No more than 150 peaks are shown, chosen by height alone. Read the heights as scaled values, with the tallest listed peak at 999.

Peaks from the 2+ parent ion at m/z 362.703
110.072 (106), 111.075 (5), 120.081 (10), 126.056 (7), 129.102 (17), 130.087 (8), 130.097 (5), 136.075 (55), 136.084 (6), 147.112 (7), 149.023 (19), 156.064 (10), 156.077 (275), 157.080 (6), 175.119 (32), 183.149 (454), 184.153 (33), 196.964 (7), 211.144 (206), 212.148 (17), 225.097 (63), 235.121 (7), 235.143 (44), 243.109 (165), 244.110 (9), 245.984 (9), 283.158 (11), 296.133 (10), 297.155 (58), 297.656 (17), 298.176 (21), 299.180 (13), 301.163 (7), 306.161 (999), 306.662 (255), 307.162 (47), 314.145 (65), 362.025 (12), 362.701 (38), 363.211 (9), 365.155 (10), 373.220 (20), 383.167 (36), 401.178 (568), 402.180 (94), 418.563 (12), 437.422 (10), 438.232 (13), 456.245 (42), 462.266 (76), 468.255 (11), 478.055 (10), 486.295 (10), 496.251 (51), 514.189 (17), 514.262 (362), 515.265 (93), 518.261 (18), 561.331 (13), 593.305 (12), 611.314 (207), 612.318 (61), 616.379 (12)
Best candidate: LPISASH, almost certain
Chemical formula: C32H53N9O10
Monoisotopic mass: 723.3915 Da
Intensity explained: 89%
Cleavages seen: 6 of 6
Protein: Nuclear pore complex protein Nup98-Nup96 (NUP98, P52948)
Position in protein: 1031-1037
Protein's organism: Homo sapiens
Order not shown by the fragments: none
Fragment ions: 306.16 y6^2+; 401.18 y4; 183.15 a2; 514.26 y5; 156.08 y1; 306.66 y6^2+ isotope; 611.31 y6; 211.14 b2; 243.11 y2; 110.07 imm(H); 402.18 y4 isotope; 515.27 y5 isotope; 314.15 y3; 225.10 y2-H2O; 612.32 y6 isotope; 297.16 y6-H2O^2+; 496.25 y5-H2O; 307.16 y6^2+ 2nd isotope; 456.25 int. PISAS; 362.70 precursor^2+; 383.17 y4-H2O; 184.15 a2 isotope; 298.18 int. PIS; 212.15 b2 isotope; 297.66 y6-H2O^2+ isotope; 593.31 y6-H2O; 296.13 y3-H2O; 244.11 y2 isotope; 157.08 y1 isotope; 111.08 imm(H) isotope

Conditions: The sample under study is from Homo sapiens. Fragmented by HCD.